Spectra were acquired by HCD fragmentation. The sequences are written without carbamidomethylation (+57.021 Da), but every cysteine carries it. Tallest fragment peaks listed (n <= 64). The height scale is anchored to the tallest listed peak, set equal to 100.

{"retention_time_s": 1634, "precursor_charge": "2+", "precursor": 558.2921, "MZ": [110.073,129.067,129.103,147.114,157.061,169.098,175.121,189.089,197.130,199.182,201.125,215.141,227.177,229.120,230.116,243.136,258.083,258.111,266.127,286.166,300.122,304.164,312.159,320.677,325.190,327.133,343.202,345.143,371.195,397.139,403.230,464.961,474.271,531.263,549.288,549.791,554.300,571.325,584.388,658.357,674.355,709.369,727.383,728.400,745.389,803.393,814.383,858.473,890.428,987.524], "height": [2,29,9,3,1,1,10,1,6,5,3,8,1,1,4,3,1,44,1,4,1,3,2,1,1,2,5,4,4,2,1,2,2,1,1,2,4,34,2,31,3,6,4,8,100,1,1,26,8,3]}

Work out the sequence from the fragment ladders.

The neutral mass calculated from the precursor m/z 558.2921 and charge 2+ is 1114.570 Da.

y ions read from the C-terminal end; the starting point is water plus a proton (19.018):
y1 175.121: +156.103 = R
y2 304.164: +129.043 = E
y3 403.230: +99.066 = V
y4 474.271: +71.041 = A
y5 571.325: +97.054 = P
y6 658.357: +87.032 = S
y7 745.389: +87.032 = S
y8 858.473: +113.084 = L/I
y9 987.524: +129.051 = E
Gap between the last y ion and the whole peptide (MH+): 128.05 = a mass that would fit Q, or A + G

b series, reading in from the N-terminus, initial value a proton (1.007):
b ion 129.067: +128.060 = a mass that would fit Q, or A + G
b ion 258.111: +129.044 = E
b ion 371.195: +113.084 = L/I

These singly charged ions give only part of the sequence: {128.060}ELSSPAVER. Each L may be isoleucine.

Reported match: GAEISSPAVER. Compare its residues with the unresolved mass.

- GA: calculated 128.059, observed 128.060
Calculated mass 1114.562 Da; observed 1114.570 Da.

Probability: 99%
Fragment matches:
- 175.121: y1
- 304.164: y2
- 403.230: y3
- 474.271: y4
- 571.325: y5
- 286.166: y5²⁺
- 658.357: y6
- 745.389: y7
- 858.473: y8
- 987.524: y9
- 129.067: b2
- 258.111: b3
- 371.195: b4
- 554.300: y5-NH3
- 320.677: y6-H2O²⁺
- 727.383: y7-H2O
- 230.116: a3
- 343.202: a4
- 549.288: precursor-H2O²⁺
- 169.098: int. PA
- 201.125: int. IS
- 215.141: int. EI-CO
- 229.120: int. VE
- 243.136: int. EI
- 549.791: precursor-H2O²⁺ iso1